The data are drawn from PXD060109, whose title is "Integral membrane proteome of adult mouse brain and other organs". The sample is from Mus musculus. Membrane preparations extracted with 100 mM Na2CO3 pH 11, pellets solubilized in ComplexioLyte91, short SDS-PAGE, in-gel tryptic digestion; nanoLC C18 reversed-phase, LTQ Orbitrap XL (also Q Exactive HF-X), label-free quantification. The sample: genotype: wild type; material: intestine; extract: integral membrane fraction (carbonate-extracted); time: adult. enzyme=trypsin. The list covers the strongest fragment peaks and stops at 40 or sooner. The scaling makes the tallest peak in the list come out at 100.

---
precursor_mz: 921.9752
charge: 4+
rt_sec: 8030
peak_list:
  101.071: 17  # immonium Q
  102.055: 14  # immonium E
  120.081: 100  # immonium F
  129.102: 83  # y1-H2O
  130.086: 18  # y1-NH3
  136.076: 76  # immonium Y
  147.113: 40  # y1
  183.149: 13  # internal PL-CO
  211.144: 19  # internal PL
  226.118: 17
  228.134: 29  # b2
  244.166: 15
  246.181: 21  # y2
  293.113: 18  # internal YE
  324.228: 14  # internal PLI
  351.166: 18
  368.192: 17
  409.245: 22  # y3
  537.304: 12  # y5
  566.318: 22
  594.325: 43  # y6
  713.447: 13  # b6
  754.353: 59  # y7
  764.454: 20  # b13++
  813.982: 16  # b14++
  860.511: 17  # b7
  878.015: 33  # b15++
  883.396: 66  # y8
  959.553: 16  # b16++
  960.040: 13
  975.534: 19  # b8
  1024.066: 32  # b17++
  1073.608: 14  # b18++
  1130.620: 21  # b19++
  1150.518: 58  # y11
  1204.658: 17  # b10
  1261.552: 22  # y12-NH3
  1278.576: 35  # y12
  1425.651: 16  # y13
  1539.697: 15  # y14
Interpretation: LNKPFLFDTKPLIVQYEVNFQN[Ammonia-loss]GIEC[Carbamidomethyl]GGAYVK (prob. 0.70)
Measured neutral mass: 3683.872 Da